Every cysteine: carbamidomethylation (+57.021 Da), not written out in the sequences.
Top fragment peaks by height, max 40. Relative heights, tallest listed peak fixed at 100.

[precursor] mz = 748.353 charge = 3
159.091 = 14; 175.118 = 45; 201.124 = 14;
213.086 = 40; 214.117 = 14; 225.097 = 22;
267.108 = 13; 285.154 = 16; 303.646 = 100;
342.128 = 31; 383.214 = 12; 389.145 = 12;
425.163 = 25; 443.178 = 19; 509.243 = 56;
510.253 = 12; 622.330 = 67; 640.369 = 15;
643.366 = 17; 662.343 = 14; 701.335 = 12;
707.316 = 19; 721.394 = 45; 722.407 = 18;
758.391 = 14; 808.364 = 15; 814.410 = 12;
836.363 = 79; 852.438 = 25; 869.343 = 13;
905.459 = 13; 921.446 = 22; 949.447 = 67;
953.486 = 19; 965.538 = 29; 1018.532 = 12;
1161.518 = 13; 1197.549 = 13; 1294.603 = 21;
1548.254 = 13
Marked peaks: no assignments
Interpretation: unidentified

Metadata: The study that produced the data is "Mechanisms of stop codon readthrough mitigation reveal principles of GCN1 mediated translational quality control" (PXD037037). Species listed for the study: Caenorhabditis elegans and Homo sapiens. Proteolytic enzyme: trypsin. Instrument used: Q Exactive HF. Fragmentation used: HCD.